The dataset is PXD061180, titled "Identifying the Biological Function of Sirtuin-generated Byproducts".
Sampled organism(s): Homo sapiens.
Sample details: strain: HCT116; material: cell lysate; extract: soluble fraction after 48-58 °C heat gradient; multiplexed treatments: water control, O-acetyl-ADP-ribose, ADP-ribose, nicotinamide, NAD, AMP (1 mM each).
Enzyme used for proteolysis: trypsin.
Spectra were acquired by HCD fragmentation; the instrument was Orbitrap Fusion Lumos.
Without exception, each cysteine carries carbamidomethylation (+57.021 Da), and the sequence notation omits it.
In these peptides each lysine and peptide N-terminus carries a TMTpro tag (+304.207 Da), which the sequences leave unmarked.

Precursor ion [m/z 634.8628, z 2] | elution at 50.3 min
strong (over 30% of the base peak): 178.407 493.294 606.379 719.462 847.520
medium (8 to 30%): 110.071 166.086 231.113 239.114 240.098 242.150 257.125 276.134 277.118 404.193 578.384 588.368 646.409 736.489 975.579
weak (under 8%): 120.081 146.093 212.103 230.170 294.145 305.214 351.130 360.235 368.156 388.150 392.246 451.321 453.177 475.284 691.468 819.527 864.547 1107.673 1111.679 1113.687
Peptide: STILQQQF (high, 99%)
PTMs: only the fixed ones; Molecular formula: C51[13C]7H94N12[15N]2O17; Mass error: +1.1 ppm; Cleavages seen: 7 of 7; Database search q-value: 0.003; Protein match: Talin-2 (TLN2, Q9Y4G6); Protein positions: 432-439; Taxon: Homo sapiens; Observed mass: 1267.711 Da; Specificity: one end was not made by the enzyme
Identified fragments:
| m/z | ion |
|---|---|
| 120.081 | imm F |
| 166.086 | y1 |
| 242.150 | int(LQ) |
| 257.125 | int(QQ) |
| 276.134 | y2-H2O |
| 277.118 | y2-NH3 |
| 294.145 | y2 |
| 305.214 | cleaved tag |
| 392.246 | b1 |
| 404.193 | y3-H2O |
| 475.284 | b2-H2O |
| 493.294 | b2 |
| 578.384 | a3 |
| 588.368 | b3-H2O |
| 606.379 | b3 |
| 691.468 | a4 |
| 719.462 | b4 |
| 819.527 | a5 |
| 847.520 | b5 |
| 975.579 | b6 |